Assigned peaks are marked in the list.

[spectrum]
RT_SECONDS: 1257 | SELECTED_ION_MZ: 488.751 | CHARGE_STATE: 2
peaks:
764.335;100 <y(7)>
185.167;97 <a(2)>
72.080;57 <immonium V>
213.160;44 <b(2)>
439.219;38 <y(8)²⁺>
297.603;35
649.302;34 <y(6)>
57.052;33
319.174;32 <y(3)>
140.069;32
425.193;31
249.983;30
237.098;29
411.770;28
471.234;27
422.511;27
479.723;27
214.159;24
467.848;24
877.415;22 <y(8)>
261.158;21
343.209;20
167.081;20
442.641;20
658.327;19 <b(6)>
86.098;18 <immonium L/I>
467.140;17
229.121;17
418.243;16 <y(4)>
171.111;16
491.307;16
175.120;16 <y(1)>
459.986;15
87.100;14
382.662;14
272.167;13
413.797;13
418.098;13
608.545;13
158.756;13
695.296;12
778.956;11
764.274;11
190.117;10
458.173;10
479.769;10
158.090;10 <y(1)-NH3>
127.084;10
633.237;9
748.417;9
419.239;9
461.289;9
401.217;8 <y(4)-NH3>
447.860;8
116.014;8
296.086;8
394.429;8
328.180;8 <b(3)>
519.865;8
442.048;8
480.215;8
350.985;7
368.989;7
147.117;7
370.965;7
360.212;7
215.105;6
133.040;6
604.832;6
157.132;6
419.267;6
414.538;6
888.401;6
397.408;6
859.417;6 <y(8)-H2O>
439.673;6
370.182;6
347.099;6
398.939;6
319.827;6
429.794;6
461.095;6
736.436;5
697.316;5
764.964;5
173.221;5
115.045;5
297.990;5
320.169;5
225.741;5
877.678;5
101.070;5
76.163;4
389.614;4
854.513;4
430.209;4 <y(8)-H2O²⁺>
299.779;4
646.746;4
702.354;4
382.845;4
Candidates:
- VLDC(cam)AVSGR (almost certain)
Mods: carbamidomethylation on C4; Molecular formula: C39H69N13O14S; Calculated mass: 975.4808 Da; Cleavages seen: 6 of 8; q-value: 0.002; Observed mass: 975.487 Da; Order not shown by the fragments: C4-A5, S7-G8

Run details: This one is from Morus alba. Experimental condition: material: suspension culture cells; extract: total protein, phenol extraction, tryptic digest. Protease: trypsin. Peptides were fragmented with CID and the spectra were recorded on 6550 iFunnel Q-TOF LC/MS.